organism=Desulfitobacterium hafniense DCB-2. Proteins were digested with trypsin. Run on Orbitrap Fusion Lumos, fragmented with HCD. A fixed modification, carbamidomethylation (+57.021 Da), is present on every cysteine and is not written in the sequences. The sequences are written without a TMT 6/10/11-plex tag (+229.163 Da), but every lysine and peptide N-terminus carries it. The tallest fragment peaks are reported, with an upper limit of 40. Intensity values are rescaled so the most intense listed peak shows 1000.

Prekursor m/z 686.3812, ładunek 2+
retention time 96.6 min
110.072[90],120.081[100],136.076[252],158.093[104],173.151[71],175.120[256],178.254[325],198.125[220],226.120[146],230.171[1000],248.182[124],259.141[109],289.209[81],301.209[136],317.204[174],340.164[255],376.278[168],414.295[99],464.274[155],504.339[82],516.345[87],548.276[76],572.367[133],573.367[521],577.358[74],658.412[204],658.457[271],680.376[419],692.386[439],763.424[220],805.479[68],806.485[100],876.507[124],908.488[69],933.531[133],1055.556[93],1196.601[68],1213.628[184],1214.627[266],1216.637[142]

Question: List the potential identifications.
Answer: SFIDALGYTR [99%]

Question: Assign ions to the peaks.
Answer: y(1)+ = 175.12; y(6)+ = 680.38; y(8)+ = 908.49; y(9)+ = 1055.56; b(1)+ = 317.20; b(2)+ = 464.27; b(3)+ = 577.36; b(4)+ = 692.39; b(5)+ = 763.42; b(6)+ = 876.51; b(7)+ = 933.53; y(1)-NH3+ = 158.09; y(2)-NH3+ = 259.14; a(1)+ = 289.21; immonium F = 120.08; immonium Y = 136.08; tag ion = 230.17

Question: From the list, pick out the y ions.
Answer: y1, y6, y8 and y9.